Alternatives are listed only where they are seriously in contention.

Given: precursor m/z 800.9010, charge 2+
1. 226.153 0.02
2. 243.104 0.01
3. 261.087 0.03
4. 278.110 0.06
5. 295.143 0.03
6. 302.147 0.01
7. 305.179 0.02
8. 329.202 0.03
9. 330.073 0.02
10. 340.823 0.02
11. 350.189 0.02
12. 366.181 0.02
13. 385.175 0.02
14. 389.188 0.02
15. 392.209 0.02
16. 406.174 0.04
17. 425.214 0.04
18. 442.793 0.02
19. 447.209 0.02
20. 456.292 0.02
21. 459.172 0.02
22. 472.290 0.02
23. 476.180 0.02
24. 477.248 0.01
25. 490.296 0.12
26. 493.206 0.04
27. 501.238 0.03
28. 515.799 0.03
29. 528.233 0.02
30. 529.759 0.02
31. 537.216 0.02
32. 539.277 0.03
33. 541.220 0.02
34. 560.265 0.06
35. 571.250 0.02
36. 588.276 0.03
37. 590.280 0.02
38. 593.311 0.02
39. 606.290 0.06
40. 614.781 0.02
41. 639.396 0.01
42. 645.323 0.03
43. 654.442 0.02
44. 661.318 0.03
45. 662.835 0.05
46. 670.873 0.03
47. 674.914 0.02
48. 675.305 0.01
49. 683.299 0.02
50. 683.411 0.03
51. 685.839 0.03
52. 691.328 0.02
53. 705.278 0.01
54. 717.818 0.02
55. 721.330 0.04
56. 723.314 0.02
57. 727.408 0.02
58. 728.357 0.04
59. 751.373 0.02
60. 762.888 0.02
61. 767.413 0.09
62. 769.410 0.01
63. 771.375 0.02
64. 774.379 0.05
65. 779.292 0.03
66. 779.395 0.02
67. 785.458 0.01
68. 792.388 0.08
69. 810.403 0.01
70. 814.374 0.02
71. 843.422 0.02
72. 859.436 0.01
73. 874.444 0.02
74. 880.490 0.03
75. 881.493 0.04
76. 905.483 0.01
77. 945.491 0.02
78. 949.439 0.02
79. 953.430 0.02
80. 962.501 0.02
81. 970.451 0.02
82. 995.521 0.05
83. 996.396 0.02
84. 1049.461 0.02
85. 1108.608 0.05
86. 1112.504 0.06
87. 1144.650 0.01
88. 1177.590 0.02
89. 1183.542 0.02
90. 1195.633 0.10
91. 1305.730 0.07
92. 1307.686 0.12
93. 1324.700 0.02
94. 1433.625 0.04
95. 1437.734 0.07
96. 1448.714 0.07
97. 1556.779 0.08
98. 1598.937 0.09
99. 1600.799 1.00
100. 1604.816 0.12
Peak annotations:
ion	m/z
y3	305.18
y4	490.30
y6	767.41
y7	880.49
y8	995.52
y9	1108.61
y10	1195.63
y12	1437.73
b2	278.11
b3	406.17
b4	493.21
b5	606.29
y4-H2O	472.29
b2-NH3	261.09
b4-NH3	476.18
b5-H2O	588.28
precursor-NH3²⁺	792.39
precursor	1600.80
Peptide call: YNQSLDLNYK(+57.02)TGK (fairly high, 85%)
Modifications: carbamidomethylation on K10
Intensity explained: 46%
Bond coverage: 9 of 12
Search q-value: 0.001
Order taken from the database: N8-Y9, T11-K13

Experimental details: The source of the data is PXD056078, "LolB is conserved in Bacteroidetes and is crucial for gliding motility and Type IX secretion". Biological source: Flavobacterium johnsoniae. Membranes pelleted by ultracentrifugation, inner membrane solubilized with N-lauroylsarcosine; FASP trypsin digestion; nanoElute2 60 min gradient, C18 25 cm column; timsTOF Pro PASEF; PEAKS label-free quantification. The proteins underwent trypsin digestion. Analysis was carried out on timsTOF Pro.